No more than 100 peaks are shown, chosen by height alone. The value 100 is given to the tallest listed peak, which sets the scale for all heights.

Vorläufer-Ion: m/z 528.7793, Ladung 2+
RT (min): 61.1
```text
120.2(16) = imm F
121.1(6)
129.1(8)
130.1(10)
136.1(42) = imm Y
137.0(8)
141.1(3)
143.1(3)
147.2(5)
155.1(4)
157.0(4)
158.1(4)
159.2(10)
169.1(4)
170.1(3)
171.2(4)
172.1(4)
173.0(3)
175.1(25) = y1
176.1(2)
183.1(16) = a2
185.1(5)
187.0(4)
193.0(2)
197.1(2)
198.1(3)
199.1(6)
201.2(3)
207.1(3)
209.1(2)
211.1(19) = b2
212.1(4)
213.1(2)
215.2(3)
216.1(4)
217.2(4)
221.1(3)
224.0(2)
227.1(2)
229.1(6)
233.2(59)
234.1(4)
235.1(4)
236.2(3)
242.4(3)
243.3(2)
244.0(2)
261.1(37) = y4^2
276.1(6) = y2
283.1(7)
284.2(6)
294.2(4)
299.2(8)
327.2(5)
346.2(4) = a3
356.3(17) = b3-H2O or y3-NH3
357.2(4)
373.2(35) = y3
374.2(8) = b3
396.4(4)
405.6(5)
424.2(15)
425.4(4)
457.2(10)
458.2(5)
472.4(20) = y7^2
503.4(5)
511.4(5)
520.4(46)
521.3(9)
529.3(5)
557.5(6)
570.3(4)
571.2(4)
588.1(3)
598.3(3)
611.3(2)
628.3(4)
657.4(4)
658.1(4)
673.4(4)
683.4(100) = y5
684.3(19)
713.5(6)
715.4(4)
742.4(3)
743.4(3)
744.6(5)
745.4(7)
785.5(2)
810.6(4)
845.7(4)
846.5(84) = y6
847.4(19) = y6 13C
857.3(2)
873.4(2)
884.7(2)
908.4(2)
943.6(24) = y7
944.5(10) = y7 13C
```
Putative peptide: LPYYFPTR, probability 0.99
Mods: none
Precursor error: +0.0 ppm
Explained intensity: 50%
From protein: NAD-specific glutamate dehydrogenase (gdh, A0R1C2)
Species: Mycolicibacterium smegmatis
Measured neutral mass: 1055.544 Da

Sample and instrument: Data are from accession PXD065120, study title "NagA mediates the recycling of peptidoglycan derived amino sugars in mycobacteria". In terms of species, the sample is from Mycolicibacterium smegmatis. The sample: material: whole cells; medium: Middlebrook 7H9; time: mid-exponential phase (OD600 0.8); genotype: wild type. Digestion was done with trypsin. Recorded on Orbitrap Fusion. Fragment masses are of low resolution, good to about 0.5 m/z.